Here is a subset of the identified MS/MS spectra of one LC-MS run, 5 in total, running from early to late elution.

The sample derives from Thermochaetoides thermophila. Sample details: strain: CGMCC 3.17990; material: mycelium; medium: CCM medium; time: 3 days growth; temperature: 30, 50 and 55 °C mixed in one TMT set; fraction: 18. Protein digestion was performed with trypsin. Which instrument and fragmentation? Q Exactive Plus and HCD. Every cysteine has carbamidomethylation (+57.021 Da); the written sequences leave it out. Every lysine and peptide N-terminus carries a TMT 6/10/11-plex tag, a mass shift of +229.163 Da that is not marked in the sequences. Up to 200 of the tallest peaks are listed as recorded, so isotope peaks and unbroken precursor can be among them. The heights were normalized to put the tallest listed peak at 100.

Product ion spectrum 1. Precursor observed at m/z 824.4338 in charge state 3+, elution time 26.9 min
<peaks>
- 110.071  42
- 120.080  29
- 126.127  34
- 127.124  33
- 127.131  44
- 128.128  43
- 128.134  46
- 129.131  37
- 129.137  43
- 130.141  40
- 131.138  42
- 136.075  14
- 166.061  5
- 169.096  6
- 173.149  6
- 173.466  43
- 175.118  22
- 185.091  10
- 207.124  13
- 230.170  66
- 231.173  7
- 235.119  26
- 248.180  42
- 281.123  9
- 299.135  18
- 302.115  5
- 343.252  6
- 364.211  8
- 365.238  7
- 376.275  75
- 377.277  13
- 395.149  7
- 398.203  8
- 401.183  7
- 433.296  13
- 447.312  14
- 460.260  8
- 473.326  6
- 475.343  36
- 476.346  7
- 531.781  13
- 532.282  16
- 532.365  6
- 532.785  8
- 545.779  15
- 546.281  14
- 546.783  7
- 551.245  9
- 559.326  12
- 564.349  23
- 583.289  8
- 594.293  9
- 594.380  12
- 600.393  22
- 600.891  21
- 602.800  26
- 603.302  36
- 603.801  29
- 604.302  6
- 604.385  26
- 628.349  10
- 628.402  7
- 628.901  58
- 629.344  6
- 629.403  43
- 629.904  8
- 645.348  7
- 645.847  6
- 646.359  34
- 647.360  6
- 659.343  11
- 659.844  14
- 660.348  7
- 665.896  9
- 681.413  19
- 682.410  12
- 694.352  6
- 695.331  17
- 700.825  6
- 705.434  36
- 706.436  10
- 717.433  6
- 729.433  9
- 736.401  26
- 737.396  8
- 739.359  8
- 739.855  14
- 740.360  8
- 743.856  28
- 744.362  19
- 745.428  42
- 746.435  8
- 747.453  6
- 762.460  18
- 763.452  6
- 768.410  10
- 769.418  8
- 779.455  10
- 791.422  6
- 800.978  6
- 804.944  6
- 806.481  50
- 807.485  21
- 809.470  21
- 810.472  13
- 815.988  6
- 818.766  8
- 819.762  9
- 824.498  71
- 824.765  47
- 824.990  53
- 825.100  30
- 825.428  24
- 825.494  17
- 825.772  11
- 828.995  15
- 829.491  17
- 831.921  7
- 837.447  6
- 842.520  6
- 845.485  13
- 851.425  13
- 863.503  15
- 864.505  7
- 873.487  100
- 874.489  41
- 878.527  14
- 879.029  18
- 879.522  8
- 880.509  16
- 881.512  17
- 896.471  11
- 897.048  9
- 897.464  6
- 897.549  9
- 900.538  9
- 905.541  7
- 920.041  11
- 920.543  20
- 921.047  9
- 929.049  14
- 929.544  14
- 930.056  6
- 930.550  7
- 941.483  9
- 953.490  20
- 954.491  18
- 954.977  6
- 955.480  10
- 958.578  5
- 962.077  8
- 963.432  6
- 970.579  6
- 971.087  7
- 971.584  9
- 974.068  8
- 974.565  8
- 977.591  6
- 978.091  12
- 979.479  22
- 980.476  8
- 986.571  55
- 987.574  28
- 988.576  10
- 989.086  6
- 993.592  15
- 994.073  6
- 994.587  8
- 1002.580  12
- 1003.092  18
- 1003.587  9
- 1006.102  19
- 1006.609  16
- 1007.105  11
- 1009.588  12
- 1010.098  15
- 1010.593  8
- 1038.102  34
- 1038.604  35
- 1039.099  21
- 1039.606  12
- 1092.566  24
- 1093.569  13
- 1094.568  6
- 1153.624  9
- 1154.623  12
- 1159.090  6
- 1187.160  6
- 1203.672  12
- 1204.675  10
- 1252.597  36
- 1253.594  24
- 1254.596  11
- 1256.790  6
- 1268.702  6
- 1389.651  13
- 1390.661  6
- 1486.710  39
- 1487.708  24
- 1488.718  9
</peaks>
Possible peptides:
1. YFVEQGHNICLAQSFAK selected as M+1	0.85
Annotation: 376.275 -> y1 | 230.170 -> cleaved tag | 128.134 -> reporter ion | 127.131 -> reporter ion | 129.137 -> reporter ion | 128.128 -> reporter ion | 131.138 -> reporter ion | 110.071 -> imm. H | 130.141 -> reporter ion | 129.131 -> reporter ion | 603.302 -> b8++ isotope | 126.127 -> reporter ion | 127.124 -> reporter ion | 120.080 -> imm. F | 603.801 -> b8++ 2nd isotope | 602.800 -> b8++ | 809.470 -> y5 | 953.490 -> b6 | 681.413 -> y4 | 954.491 -> b6 isotope | 881.512 -> y6 isotope | 880.509 -> y6 | 545.779 -> b7++ | 993.592 -> y7 | 659.844 -> b9++ isotope | 739.855 -> b10++ isotope | 447.312 -> y2 | 136.075 -> imm. Y | 546.281 -> b7++ isotope | 810.472 -> y5 isotope | 377.277 -> y1 isotope | 594.380 -> y3 | 1154.623 -> y8 isotope | 896.471 -> b5 | 659.343 -> b9++ | 768.410 -> b4 | 594.293 -> b8-NH3++ | 1153.624 -> y8 | 740.360 -> b10++ 2nd isotope | 739.359 -> b10++ | 994.587 -> y7 isotope | 769.418 -> b4 isotope | 231.173 -> cleaved tag isotope | 660.348 -> b9++ 2nd isotope | 546.783 -> b7++ 2nd isotope | 365.238 -> a1 | 604.302 -> b8++ 3rd isotope

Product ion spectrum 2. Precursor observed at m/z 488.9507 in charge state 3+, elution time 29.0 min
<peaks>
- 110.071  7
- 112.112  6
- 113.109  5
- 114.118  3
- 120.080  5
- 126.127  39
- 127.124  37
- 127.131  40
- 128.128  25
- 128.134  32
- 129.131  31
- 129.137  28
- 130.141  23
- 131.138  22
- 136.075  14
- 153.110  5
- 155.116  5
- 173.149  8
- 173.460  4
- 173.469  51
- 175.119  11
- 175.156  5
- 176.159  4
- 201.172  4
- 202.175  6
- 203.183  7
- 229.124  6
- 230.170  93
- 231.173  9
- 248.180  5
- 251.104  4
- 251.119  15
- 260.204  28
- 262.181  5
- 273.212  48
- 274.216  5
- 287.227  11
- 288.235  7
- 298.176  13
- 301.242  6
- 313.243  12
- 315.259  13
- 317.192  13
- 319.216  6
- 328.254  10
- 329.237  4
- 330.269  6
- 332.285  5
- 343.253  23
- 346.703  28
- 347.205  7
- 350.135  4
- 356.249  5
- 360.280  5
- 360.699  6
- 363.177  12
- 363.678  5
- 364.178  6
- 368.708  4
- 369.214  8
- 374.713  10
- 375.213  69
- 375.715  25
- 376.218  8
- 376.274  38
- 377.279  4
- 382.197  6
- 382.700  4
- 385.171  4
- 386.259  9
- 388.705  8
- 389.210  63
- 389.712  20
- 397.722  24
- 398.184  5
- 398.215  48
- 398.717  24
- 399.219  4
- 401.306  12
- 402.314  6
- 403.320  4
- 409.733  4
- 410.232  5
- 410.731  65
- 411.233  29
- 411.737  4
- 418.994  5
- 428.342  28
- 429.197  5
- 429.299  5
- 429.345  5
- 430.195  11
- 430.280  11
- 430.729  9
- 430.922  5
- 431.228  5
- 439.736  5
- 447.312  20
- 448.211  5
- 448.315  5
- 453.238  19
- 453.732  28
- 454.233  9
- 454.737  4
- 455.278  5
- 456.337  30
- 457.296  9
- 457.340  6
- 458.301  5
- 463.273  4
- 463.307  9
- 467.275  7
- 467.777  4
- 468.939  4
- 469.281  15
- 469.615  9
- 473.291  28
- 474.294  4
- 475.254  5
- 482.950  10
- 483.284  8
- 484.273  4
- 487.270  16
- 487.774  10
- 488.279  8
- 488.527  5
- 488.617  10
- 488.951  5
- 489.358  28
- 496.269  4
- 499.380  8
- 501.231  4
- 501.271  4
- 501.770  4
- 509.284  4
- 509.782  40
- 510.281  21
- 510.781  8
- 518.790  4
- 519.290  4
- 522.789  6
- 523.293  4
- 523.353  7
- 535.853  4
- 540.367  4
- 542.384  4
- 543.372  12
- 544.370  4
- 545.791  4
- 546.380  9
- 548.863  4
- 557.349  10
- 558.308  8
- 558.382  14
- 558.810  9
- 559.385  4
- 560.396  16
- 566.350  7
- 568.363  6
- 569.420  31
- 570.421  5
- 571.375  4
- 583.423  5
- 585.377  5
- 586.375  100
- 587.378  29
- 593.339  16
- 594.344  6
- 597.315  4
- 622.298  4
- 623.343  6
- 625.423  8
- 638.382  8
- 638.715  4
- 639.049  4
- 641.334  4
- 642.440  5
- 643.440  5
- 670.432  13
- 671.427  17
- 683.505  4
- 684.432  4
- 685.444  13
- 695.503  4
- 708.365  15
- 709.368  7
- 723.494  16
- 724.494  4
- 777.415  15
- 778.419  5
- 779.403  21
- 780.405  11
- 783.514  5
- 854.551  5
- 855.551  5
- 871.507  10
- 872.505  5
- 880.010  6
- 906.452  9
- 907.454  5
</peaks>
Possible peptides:
1. GVSLVADYIAAR selected as M+1	0.99
Annotation: 586.375 -> b4 | 230.170 -> cleaved tag | 127.131 -> reporter ion | 126.127 -> reporter ion | 127.124 -> reporter ion | 128.134 -> reporter ion | 129.131 -> reporter ion | 587.378 -> b4 isotope | 129.137 -> reporter ion | 473.291 -> b3 | 128.128 -> reporter ion | 130.141 -> reporter ion | 131.138 -> reporter ion | 779.403 -> y7 | 593.339 -> y5 | 708.365 -> y6 | 558.382 -> a4 | 136.075 -> imm. Y | 317.192 -> y3 | 685.444 -> b5 | 175.119 -> y1 | 780.405 -> y7 isotope | 430.280 -> y4 | 871.507 -> b7 | 488.617 -> parent+++ | 231.173 -> cleaved tag isotope | 386.259 -> b2 | 430.729 -> y8-H2O++ | 709.368 -> y6 isotope | 568.363 -> b4-H2O | 594.344 -> y5 isotope | 431.228 -> y8-H2O++ isotope | 439.736 -> y8++ | 872.505 -> b7 isotope | 488.951 -> parent+++ isotope | 455.278 -> b3-H2O | 559.385 -> a4 isotope | 474.294 -> b3 isotope

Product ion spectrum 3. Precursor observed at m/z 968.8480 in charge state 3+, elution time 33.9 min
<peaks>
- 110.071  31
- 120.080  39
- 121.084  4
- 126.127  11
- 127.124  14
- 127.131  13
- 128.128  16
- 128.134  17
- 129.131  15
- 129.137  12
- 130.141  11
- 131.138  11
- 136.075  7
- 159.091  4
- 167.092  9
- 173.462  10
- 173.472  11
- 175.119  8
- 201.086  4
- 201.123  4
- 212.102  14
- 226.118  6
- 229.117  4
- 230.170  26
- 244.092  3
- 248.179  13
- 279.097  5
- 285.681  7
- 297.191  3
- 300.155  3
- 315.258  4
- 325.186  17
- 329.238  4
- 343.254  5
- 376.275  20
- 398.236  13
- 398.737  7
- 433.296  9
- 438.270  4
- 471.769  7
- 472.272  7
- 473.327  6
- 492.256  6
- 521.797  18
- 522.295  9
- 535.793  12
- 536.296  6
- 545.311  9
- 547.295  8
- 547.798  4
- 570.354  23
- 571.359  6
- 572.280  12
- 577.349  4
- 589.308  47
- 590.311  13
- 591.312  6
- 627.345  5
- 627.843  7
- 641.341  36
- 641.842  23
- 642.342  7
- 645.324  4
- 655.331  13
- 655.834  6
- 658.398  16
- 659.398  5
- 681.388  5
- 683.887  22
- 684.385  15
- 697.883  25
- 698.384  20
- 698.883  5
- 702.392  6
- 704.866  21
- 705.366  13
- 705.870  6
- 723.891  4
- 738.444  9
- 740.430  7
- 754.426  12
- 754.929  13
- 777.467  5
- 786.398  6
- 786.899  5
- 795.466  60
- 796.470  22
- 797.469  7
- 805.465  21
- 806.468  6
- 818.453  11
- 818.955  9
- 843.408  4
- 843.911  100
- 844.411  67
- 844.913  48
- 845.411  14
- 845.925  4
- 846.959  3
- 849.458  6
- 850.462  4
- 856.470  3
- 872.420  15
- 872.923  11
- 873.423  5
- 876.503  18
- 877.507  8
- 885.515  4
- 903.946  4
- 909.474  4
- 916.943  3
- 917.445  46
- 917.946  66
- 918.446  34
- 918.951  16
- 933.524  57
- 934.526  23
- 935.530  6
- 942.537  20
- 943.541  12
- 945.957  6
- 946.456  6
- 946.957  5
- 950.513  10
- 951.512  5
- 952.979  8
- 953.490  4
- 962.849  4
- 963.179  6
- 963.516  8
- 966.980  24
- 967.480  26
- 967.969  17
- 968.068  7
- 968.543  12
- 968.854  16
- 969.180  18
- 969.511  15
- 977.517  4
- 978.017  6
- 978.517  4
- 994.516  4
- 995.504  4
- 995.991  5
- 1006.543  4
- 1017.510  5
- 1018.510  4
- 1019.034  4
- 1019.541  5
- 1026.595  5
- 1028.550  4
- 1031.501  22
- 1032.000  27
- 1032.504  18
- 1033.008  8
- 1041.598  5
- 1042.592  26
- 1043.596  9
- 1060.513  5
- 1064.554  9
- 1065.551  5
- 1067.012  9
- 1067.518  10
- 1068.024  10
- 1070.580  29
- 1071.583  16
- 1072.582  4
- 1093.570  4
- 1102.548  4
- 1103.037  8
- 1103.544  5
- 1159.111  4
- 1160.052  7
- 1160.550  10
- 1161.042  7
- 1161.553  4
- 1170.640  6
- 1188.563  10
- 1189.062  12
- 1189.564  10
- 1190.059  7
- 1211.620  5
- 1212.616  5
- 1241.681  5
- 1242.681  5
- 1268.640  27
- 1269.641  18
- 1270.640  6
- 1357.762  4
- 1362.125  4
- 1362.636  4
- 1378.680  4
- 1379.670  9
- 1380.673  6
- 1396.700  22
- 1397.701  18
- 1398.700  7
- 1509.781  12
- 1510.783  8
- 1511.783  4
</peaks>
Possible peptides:
1. VSELFAGHPNLIQGFNTFLPPGYR selected as M+1	0.99
Annotation: 933.524 -> b7 | 589.308 -> y5 | 120.080 -> imm. F | 641.341 -> b10++ | 110.071 -> imm. H | 1070.580 -> b8 | 1268.640 -> y11 | 230.170 -> cleaved tag | 1042.592 -> a8 | 697.883 -> b11++ | 641.842 -> b10++ isotope | 934.526 -> b7 isotope | 1396.700 -> y12 | 805.465 -> b5 | 698.384 -> b11++ isotope | 1269.641 -> y11 isotope | 876.503 -> b6 | 1397.701 -> y12 isotope | 325.186 -> internal PNL | 128.134 -> reporter ion | 128.128 -> reporter ion | 658.398 -> b4 | 1071.583 -> b8 isotope | 129.131 -> reporter ion | 127.124 -> reporter ion | 590.311 -> y5 isotope | 754.929 -> b12++ isotope | 127.131 -> reporter ion | 129.137 -> reporter ion | 572.280 -> y5-NH3 | 1509.781 -> y13 | 754.426 -> b12++ | 535.793 -> b8++ | 818.453 -> b13++ | 126.127 -> reporter ion | 130.141 -> reporter ion | 131.138 -> reporter ion | 950.513 -> y8 | 818.955 -> b13++ isotope | 1379.670 -> y12-NH3 | 1064.554 -> y9 | 545.311 -> b3 | 1043.596 -> a8 isotope | 1510.783 -> y13 isotope | 877.507 -> b6 isotope | 175.119 -> y1 | 963.516 -> parent-NH3+++ 2nd isotope | 642.342 -> b10++ 2nd isotope | 136.075 -> imm. Y | 1398.700 -> y12 2nd isotope | 536.296 -> b8++ isotope | 963.179 -> parent-NH3+++ isotope | 591.312 -> y5 2nd isotope | 1270.640 -> y11 2nd isotope | 702.392 -> y6 | 1380.673 -> y12-NH3 isotope | 935.530 -> b7 2nd isotope | 806.468 -> b5 isotope | 978.017 -> b16++ isotope | 849.458 -> y7 | 492.256 -> y4 | 1211.620 -> y10 | 1065.551 -> y9 isotope | 659.398 -> b4 isotope | 951.512 -> y8 isotope | 1212.616 -> y10 isotope | 1019.541 -> b17-H2O++ isotope | 777.467 -> a5 | 698.883 -> b11++ 2nd isotope | 438.270 -> internal PNLI | 329.238 -> b1 | 1511.783 -> y13 2nd isotope | 962.849 -> parent-NH3+++ | 1072.582 -> b8 2nd isotope | 977.517 -> b16++ | 121.084 -> imm. F isotope | 1019.034 -> b17-H2O++ | 978.517 -> b16++ 2nd isotope | 1378.680 -> y12-H2O | 850.462 -> y7 isotope | 846.959 -> b14++

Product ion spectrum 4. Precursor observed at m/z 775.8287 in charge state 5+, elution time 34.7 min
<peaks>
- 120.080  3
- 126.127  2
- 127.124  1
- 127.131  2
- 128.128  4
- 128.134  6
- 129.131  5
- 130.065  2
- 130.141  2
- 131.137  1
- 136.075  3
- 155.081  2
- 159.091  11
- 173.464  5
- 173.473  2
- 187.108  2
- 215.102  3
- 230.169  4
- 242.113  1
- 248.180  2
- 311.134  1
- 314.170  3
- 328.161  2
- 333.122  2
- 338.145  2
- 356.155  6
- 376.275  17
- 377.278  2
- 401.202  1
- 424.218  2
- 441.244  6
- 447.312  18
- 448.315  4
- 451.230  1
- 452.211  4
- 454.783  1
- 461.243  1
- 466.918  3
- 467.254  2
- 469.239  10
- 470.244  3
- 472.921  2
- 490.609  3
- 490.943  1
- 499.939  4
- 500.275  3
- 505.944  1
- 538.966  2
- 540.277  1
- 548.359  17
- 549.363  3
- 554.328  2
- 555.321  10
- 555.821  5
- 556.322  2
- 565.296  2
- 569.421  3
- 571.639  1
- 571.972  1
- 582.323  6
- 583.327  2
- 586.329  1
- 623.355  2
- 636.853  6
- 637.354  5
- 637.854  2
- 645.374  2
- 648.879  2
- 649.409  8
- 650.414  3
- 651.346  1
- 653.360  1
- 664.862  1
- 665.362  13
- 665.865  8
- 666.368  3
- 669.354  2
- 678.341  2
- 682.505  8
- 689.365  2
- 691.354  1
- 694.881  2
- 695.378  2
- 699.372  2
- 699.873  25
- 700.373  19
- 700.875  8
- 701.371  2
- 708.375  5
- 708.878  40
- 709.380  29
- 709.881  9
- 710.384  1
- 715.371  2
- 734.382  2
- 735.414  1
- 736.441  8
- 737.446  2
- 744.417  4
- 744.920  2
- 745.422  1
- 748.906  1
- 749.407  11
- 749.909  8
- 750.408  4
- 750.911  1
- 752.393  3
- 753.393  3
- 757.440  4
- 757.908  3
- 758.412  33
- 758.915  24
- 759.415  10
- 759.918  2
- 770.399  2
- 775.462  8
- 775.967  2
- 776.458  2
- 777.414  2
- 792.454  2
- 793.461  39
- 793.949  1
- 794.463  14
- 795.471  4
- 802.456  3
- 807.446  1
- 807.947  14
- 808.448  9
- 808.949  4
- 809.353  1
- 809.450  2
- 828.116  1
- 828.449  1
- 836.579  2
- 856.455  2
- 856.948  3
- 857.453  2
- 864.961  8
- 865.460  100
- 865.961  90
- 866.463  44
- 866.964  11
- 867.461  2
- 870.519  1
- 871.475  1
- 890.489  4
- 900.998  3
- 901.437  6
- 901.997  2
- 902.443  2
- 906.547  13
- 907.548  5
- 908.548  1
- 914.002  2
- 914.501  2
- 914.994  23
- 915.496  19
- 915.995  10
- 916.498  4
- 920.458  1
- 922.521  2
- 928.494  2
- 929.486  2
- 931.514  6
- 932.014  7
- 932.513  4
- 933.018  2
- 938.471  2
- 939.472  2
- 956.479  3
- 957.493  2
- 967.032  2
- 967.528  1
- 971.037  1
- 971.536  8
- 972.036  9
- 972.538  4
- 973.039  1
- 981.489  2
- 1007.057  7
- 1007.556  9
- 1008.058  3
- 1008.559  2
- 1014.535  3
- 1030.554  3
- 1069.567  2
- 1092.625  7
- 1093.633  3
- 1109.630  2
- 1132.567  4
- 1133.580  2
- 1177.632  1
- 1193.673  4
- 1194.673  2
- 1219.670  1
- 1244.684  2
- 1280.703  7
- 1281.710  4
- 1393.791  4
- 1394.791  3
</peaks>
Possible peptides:
1. KASYSNYGSVVDVLAPGSNILSTWIGSTTAK selected as M+1	0.99
Annotation: 865.460 -> b12++ | 865.961 -> b12++ isotope | 866.463 -> b12++ 2nd isotope | 708.878 -> b9++ | 793.461 -> y6 | 758.412 -> b10++ | 709.380 -> b9++ isotope | 699.873 -> b9-H2O++ | 758.915 -> b10++ isotope | 914.994 -> b13++ | 915.496 -> b13++ isotope | 700.373 -> b9-H2O++ isotope | 447.312 -> y2 | 548.359 -> y3 | 376.275 -> y1 | 807.947 -> b11++ | 794.463 -> y6 isotope | 665.362 -> b8++ | 906.547 -> y7 | 749.407 -> b10-H2O++ | 866.964 -> b12++ 3rd isotope | 159.091 -> imm. W | 915.995 -> b13++ 2nd isotope | 759.415 -> b10++ 2nd isotope | 469.239 -> internal PGSNI | 555.321 -> b6++ | 808.448 -> b11++ isotope | 709.881 -> b9++ 2nd isotope | 1007.556 -> b15++ isotope | 972.036 -> b14++ isotope | 736.441 -> y5 | 971.536 -> b14++ | 749.909 -> b10-H2O++ isotope | 649.409 -> y4 | 700.875 -> b9-H2O++ 2nd isotope | 665.865 -> b8++ isotope | 932.014 -> y16++ isotope | 1007.057 -> b15++ | 1280.703 -> y10 | 1092.625 -> y8 | 356.155 -> internal PGSN | 128.134 -> reporter ion | 931.514 -> y16++ | 636.853 -> b7++ | 582.323 -> internal PGSNIL | 129.131 -> reporter ion | 555.821 -> b6++ isotope | 637.354 -> b7++ isotope | 907.548 -> y7 isotope | 230.169 -> cleaved tag | 128.128 -> reporter ion | 972.538 -> b14++ 2nd isotope | 932.513 -> y16++ 2nd isotope | 1281.710 -> y10 isotope | 916.498 -> b13++ 3rd isotope | 1193.673 -> y9 | 1393.791 -> y11 | 750.408 -> b10-H2O++ 2nd isotope | 795.471 -> y6 2nd isotope | 808.949 -> b11++ 2nd isotope | 448.315 -> y2 isotope | 549.363 -> y3 isotope | 856.948 -> b12-NH3++ | 1008.058 -> b15++ 2nd isotope | 470.244 -> internal PGSNI isotope | 1093.633 -> y8 isotope | 215.102 -> internal VD | 314.170 -> internal VVD | 650.414 -> y4 isotope | 666.368 -> b8++ 2nd isotope | 136.075 -> imm. Y | 1394.791 -> y11 isotope | 759.918 -> b10++ 3rd isotope | 377.278 -> y1 isotope | 701.371 -> b9-H2O++ 3rd isotope | 737.446 -> y5 isotope | 187.108 -> internal SV | 857.453 -> b12-NH3++ isotope | 1194.673 -> y9 isotope | 155.081 -> internal PG | 1008.559 -> b15++ 3rd isotope | 856.455 -> b12-H2O++ | 809.450 -> b11++ 3rd isotope | 933.018 -> y16++ 3rd isotope | 967.032 -> y17++ | 637.854 -> b7++ 2nd isotope | 583.327 -> internal PGSNIL isotope | 127.131 -> reporter ion | 126.127 -> reporter ion | 1109.630 -> b6 | 130.141 -> reporter ion | 556.322 -> b6++ 2nd isotope | 127.124 -> reporter ion | 908.548 -> y7 2nd isotope | 710.384 -> b9++ 3rd isotope | 401.202 -> internal SVVD | 242.113 -> internal PGS | 973.039 -> b14++ 3rd isotope | 967.528 -> y17++ isotope | 454.783 -> b4++ | 750.911 -> b10-H2O++ 3rd isotope | 131.137 -> reporter ion

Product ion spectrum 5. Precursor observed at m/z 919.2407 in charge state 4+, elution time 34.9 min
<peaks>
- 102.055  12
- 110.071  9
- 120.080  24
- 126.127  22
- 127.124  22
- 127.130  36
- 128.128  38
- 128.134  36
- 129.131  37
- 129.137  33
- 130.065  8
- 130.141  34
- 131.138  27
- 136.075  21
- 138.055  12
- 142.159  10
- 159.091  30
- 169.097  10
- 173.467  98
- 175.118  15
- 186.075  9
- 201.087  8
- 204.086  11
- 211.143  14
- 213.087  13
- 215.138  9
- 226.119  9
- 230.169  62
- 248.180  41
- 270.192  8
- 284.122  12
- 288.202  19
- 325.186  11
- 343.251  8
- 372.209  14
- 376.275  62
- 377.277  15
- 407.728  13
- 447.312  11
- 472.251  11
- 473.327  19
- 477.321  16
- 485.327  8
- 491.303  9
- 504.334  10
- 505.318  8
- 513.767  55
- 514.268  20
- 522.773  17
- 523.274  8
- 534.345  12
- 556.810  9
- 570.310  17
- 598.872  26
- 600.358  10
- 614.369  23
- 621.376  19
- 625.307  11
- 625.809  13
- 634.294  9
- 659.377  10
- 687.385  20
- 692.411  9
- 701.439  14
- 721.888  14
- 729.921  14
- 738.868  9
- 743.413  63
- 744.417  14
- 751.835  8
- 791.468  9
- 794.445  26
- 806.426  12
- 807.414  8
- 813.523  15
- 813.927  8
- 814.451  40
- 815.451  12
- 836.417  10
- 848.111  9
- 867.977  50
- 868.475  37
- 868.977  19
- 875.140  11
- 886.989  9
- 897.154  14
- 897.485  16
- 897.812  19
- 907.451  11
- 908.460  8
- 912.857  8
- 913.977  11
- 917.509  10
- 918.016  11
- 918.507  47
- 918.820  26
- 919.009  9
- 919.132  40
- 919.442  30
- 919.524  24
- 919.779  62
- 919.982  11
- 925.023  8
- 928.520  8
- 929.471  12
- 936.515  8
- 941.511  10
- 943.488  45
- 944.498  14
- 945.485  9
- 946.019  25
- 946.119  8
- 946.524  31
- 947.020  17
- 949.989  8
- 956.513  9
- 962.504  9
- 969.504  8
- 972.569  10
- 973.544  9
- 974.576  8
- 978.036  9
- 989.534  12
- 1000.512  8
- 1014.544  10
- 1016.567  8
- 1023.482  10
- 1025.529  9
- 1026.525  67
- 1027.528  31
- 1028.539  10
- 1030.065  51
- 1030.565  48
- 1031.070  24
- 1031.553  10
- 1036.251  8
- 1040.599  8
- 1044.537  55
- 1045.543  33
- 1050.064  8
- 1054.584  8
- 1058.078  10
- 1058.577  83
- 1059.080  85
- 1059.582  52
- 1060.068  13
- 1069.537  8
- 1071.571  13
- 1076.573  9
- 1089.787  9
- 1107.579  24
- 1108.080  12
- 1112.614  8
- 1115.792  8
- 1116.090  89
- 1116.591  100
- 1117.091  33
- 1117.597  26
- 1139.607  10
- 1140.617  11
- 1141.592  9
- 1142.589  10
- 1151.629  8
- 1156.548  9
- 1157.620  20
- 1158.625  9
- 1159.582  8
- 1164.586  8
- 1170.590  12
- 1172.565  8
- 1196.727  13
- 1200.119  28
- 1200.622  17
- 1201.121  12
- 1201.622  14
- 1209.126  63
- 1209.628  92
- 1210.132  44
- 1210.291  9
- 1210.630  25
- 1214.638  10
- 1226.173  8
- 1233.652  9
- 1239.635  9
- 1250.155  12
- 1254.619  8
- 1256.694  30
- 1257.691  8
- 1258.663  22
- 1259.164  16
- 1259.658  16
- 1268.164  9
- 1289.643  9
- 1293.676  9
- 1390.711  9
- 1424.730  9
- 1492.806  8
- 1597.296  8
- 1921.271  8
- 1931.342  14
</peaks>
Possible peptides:
1. AAIEEAETIVWN[Deamidated]GPAGVFEFDKFASGTK selected as M+1	0.90
Annotation: 1116.591 -> y17++ isotope | 1209.628 -> y18++ isotope | 1116.090 -> y17++ | 1059.080 -> y16++ isotope | 1058.577 -> y16++ | 1026.525 -> b8-H2O | 743.413 -> b5 | 1209.126 -> y18++ | 376.275 -> y1 | 230.169 -> cleaved tag | 1044.537 -> b8 | 1059.582 -> y16++ 2nd isotope | 1030.065 -> y15++ | 867.977 -> y11++ | 1030.565 -> y15++ isotope | 943.488 -> b7 | 1210.132 -> y18++ 2nd isotope | 814.451 -> b6 | 128.128 -> reporter ion | 868.475 -> y11++ isotope | 129.131 -> reporter ion | 127.130 -> reporter ion | 128.134 -> reporter ion | 130.141 -> reporter ion | 1045.543 -> b8 isotope | 129.137 -> reporter ion | 1117.091 -> y17++ 2nd isotope | 1027.528 -> b8-H2O isotope | 946.524 -> y13++ isotope | 159.091 -> imm. W | 1256.694 -> b10 | 1200.119 -> y18-H2O++ | 131.138 -> reporter ion | 1117.597 -> y17++ 3rd isotope | 794.445 -> y10++ | 598.872 -> y7++ | 946.019 -> y13++ | 1210.630 -> y18++ 3rd isotope | 1031.070 -> y15++ 2nd isotope | 120.080 -> imm. F | 1107.579 -> y17-NH3++ | 614.369 -> b4 | 127.124 -> reporter ion | 1258.663 -> y19++ | 126.127 -> reporter ion | 1157.620 -> b9 | 514.268 -> internal IVWN[Deamidated] | 868.977 -> y11++ 2nd isotope | 621.376 -> y4 | 1200.622 -> y18-H2O++ isotope | 947.020 -> y13++ 2nd isotope | 1259.658 -> y19++ 2nd isotope | 477.321 -> y2 | 1259.164 -> y19++ isotope | 377.277 -> y1 isotope | 944.498 -> b7 isotope | 1201.622 -> y18-H2O++ 3rd isotope | 729.921 -> y9++ | 744.417 -> b5 isotope | 1196.727 -> y7 | 1108.080 -> y17-NH3++ isotope | 102.055 -> imm. E | 1250.155 -> y19-NH3++ | 1201.121 -> y18-H2O++ 2nd isotope | 806.426 -> y18+++ | 534.345 -> y3 | 815.451 -> b6 isotope | 1140.617 -> b9-H2O isotope | 472.251 -> internal PAGVF | 918.016 -> y12++ isotope | 325.186 -> internal PAGV | 917.509 -> y12++ | 1139.607 -> b9-H2O | 1028.539 -> b8-H2O 2nd isotope | 169.097 -> internal PA | 692.411 -> y5 | 215.138 -> internal TI | 1158.625 -> b9 isotope | 226.119 -> internal GPA | 485.327 -> b3 | 1050.064 -> y16-NH3++ | 201.087 -> internal EA | 1257.691 -> b10 isotope